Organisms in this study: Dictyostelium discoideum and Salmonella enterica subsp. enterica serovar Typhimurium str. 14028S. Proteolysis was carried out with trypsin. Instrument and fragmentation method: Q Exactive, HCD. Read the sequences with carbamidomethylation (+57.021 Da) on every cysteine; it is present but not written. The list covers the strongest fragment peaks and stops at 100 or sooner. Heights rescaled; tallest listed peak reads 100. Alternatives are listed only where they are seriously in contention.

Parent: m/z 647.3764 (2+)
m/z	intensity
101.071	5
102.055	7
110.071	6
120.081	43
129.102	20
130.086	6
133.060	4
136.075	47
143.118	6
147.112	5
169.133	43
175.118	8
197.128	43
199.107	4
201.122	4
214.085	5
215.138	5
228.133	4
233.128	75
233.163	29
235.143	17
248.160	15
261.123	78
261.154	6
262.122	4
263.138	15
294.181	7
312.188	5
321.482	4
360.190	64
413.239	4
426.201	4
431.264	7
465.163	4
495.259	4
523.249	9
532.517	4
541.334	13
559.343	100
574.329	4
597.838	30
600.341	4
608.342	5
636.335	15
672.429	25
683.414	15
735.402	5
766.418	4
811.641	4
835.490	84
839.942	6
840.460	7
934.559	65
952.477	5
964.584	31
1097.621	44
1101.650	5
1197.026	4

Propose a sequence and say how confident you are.
VPYVYLPTLTK (prob. 0.99)

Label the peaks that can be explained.
mz,ion
559.343,y5
835.490,y7
261.123,internal PY
233.128,internal PY-CO
934.559,y8
360.190,b3
136.075,imm. Y
1097.621,y9
169.133,a2
197.128,b2
597.838,y10++
672.429,y6
129.102,y1-H2O
235.143,internal YV-CO
263.138,internal YV
248.160,y2
636.335,internal PYVYL
541.334,y5-H2O
294.181,internal LPT-H2O
130.086,y1-NH3
735.402,b6
215.138,internal TL
147.112,y1
312.188,internal LPT
426.201,internal YVY
413.239,internal PTLT
199.107,internal PT